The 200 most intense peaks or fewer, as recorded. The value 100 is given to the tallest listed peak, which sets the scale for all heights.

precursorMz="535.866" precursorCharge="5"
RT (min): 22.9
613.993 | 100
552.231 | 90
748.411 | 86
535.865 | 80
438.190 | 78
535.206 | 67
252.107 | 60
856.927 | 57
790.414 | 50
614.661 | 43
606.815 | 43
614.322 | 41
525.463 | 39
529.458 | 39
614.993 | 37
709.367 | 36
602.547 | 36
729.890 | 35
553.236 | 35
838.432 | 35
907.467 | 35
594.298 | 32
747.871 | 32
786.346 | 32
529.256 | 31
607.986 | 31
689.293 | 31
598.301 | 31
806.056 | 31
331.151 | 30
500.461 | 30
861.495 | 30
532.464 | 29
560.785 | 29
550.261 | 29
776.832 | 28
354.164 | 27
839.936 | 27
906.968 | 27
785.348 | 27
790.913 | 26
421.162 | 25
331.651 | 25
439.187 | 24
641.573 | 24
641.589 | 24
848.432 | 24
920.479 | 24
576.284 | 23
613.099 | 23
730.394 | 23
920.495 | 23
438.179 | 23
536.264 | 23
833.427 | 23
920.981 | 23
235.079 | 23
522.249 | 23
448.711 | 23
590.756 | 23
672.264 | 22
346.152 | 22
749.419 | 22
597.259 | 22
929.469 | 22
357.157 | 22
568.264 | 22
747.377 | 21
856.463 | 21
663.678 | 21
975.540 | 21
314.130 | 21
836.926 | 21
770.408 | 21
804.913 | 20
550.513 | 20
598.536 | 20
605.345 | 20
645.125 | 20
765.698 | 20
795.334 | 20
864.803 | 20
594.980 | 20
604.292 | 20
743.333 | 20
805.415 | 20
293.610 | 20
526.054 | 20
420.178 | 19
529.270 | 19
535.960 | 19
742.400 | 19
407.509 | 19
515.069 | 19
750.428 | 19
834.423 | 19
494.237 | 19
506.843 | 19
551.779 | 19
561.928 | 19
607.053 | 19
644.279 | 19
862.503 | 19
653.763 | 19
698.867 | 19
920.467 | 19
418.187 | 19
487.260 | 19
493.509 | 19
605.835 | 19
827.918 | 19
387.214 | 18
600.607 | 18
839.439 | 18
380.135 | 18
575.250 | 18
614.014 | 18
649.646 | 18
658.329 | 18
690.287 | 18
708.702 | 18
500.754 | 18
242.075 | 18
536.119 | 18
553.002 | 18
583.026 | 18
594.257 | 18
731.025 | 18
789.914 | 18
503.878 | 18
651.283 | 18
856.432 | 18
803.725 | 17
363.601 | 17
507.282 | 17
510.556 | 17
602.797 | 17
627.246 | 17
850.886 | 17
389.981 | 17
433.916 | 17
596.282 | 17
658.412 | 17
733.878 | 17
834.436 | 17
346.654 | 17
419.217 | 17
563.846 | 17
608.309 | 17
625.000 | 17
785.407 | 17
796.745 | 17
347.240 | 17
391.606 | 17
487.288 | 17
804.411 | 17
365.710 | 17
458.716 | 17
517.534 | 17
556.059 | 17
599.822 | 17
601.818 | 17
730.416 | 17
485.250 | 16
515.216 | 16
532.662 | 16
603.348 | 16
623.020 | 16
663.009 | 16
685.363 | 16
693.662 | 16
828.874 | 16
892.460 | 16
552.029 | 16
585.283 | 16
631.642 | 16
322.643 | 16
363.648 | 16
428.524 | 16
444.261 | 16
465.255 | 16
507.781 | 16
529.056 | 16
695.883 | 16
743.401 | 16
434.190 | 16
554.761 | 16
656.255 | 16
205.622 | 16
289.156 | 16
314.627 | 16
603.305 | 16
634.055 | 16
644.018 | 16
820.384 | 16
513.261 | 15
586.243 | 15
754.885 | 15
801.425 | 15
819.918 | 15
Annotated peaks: 748.411 = y6; 861.495 = y7 +I; 975.540 = y8 +N; 594.980 = y16+++; 920.479 = y17++ +G; 613.993 = y17+++; 663.009 = y18+++ +F; 708.702 = y19+++ +H; 252.107 = b2 +NH; 438.190 = b3 +W; 552.231 = b4 +N; 689.293 = b5 +H; 850.886 = b15++; 365.710 = y6-H2O++; 729.890 = y13-NH3++; 839.936 = y15-NH3++; 235.079 = b2-NH3; 420.178 = b3-H2O; 421.162 = b3-NH3; 672.264 = b5-NH3; 785.348 = b14-H2O++; 532.464 = precursor-NH3^5; 535.865 = precursor^5; 575.250 = internal HWNH; 532.662 = precursor-NH3^5 iso1; 553.236 = b4 iso1; 614.322 = y17+++ iso1; 614.661 = y17+++ iso2; 614.993 = y17+++ iso3; 730.394 = y13-NH3++ iso1; 749.419 = y6 iso1; 750.428 = y6 iso2; 862.503 = y7 iso1; 920.981 = y17++ iso1
Suggested sequence: NHWNHFGSGYRGSSLNIMRNLSK
Conf.: 90%
Mods: none | Molecular formula: C116H175N39O33S | Intensity explained: 26% | From protein: Ketosamine-3-kinase (Fn3krp, Q8K274) | Species: Mus musculus | Measured neutral mass: 2674.294 Da | Order not shown by the fragments: N1-H2, S8-L15, M18-K23

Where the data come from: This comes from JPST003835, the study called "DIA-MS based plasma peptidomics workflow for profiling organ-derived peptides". The sample analysed here came from Mus musculus. Conditions of this sample: material: kidney; extract: endogenous peptide extract. Peptides analyzed as is, no protease digest. Note that the instrument was timsTOF HT.